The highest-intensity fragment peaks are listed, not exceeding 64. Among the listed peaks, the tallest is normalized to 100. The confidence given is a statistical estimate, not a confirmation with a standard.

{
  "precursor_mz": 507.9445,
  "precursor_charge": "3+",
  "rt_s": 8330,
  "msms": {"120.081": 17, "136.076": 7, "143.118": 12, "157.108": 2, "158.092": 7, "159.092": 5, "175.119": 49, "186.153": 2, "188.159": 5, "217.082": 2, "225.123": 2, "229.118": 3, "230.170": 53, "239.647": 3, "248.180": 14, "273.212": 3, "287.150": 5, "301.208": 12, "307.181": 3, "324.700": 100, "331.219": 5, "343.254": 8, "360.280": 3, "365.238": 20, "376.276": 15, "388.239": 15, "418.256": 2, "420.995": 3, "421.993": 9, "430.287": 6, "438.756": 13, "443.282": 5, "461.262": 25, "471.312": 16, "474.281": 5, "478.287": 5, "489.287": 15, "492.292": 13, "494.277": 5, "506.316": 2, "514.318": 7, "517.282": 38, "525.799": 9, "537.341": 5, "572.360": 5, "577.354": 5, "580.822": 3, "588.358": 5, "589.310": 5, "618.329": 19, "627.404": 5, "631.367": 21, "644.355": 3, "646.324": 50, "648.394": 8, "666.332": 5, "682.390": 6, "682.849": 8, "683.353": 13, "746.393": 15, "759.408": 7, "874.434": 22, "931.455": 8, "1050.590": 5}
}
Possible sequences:
  (+229.16)-ASEELDGLFRR: firm, 99%
Mods: a TMT 6/10/11-plex tag on the N-terminus | Formula: C63[13C]4H109N18[15N]O21 | Theoretical neutral mass: 1520.8150 Da | Bond coverage: 10 of 10 | From protein: Myocyte-specific enhancer factor 2D (MEF2D, Q14814) | Protein positions: 120-130 | Species: Homo sapiens | Stretches of unproven order: none
Matched peaks:
120.081 → imm F
157.108 → y(1)-H2O
158.092 → y(1)-NH3
175.119 → y(1)
217.082 → internal SE
229.118 → internal LD
230.170 → intact tag
239.647 → y(3)^2
273.212 → a(1)
301.208 → b(1)
324.700 → y(5)^2
331.219 → y(2)
388.239 → b(2)
438.756 → y(7)^2
461.262 → y(3)-NH3
474.281 → internal GLFR
478.287 → y(3)
489.287 → a(3)
494.277 → y(8)-H2O^2
517.282 → b(3)
618.329 → a(4)
631.367 → y(5)-NH3
646.324 → b(4)
648.394 → y(5)
746.393 → y(6)-NH3
759.408 → b(5)
874.434 → b(6)
931.455 → b(7)

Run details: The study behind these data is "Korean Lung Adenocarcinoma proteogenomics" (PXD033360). Species of origin: Homo sapiens. Experimental condition: material: lung tissue; clinical group: never-smoker lung adenocarcinoma without EGFR or ALK alteration; extract: tryptic peptides, high-pH reversed-phase fraction, global proteome; fraction: 11. The peptides come from proteins digested with trypsin. Spectra were acquired by HCD fragmentation; the instrument was Q Exactive.